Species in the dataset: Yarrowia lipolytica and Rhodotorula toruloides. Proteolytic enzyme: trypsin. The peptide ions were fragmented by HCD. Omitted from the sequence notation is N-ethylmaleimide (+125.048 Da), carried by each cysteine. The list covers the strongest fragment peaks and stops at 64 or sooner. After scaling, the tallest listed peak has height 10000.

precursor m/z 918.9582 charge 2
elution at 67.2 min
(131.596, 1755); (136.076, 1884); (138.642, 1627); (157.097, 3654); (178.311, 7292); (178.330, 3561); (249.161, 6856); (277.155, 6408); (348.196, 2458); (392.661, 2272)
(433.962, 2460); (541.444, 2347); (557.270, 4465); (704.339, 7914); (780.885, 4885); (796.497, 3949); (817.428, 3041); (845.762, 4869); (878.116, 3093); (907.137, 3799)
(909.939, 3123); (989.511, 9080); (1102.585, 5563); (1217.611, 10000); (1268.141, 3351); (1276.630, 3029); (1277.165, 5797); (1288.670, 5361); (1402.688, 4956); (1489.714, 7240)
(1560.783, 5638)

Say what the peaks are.
y5 (557.270) | y6 (704.339) | y7 (817.428) | y9 (989.511) | y10 (1102.585) | y11 (1217.611) | y12 (1288.670) | y13 (1402.688) | y14 (1489.714) | y15 (1560.783) | y15(2+) (780.885) | b2 (277.155) | b3 (348.196) | a2 (249.161) | precursor-H2O(2+) (909.939) | Y immonium (136.076)

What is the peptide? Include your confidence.
YLASNADIATIFGHDTK
Estimated confidence: firm, 99%

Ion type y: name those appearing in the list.
y5, y6, y7, y9, y10, y11, y12, y13, y14 and y15.

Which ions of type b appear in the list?
b2 and b3.

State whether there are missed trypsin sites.
No missed sites.